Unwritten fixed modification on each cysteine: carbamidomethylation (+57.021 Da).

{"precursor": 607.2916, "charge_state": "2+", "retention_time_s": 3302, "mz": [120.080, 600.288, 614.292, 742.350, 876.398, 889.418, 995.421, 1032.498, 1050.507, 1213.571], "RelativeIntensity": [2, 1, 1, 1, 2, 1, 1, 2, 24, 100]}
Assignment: [-17.0265]-QGRFQFERY
Reliability: 90%
Modified residues: cyclisation to pyroglutamate on the N-terminus
Formula: C56H76N16O15
Mass error: +0.9 ppm
Share of listed intensity explained: 81%
Backbone bonds with an ion: 5 of 8
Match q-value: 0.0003
Protein: E3 ubiquitin-protein ligase UBR2 (UBR2, Q8IWV8)
Location: 455-463
Observed mass: 1212.569 Da
Order not shown by the fragments: Q1-R3, F6-E7
Peaks accounted for: 120.080: F immonium, 600.288: b5, 614.292: y4, 742.350: y5, 876.398: b7, 889.418: y6, 1032.498: b8, 1213.571: precursor

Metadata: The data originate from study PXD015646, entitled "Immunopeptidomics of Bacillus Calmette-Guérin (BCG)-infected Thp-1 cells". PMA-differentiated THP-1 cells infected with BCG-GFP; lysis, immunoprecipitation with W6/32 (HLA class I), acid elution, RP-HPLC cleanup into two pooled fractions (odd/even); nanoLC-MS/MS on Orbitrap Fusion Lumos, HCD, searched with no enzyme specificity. The sample: organism: Homo sapiens infected with Mycobacterium bovis BCG; strain: THP-1; material: macrophage-like cells (PMA-differentiated); treatment: infection with BCG-GFP; extract: HLA class I-bound peptides (W6/32 immunoprecipitation); fraction: pooled odd HPLC fractions. Sample preparation did not include digestion with a protease. Acquisition instrument: Orbitrap Fusion Lumos.